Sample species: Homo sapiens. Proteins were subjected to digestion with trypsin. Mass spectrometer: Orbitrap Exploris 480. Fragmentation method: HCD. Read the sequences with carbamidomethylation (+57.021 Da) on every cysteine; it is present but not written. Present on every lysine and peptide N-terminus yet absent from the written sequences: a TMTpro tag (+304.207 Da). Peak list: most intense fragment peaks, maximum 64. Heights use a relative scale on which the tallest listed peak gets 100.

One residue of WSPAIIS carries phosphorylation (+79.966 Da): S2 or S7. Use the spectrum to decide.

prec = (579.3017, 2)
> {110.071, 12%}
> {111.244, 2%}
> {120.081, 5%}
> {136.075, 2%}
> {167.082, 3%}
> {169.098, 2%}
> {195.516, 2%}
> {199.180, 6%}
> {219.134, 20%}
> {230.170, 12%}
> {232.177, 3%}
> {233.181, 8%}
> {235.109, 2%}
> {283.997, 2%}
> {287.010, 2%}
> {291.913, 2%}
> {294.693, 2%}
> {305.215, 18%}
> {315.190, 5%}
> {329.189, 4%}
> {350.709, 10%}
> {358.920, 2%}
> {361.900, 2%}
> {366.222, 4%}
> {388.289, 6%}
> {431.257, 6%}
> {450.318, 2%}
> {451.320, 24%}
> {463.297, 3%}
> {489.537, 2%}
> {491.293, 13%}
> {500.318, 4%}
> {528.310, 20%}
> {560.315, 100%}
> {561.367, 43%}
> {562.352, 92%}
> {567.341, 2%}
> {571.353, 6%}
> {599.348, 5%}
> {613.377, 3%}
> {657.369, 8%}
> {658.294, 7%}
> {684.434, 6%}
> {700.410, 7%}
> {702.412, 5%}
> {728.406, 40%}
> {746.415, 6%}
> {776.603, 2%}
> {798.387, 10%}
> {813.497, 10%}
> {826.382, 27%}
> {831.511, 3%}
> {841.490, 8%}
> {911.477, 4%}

site: S2 | peptide: WS[+79.9663]PAIIS. Compatible with y2 at 219.134, b2 at 658.294 and b4 at 826.382: S2. Not compatible: S7.

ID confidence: high, 99%
Interpreted peaks: b2-H3PO4 at 560.315, b4-H3PO4 at 728.406, b4 at 826.382, y2 at 219.134, cleaved tag at 305.215, b1 at 491.293, a4 at 798.387, b5-H3PO4 at 841.490, b3-H3PO4 at 657.369, b2 at 658.294, a1 at 463.297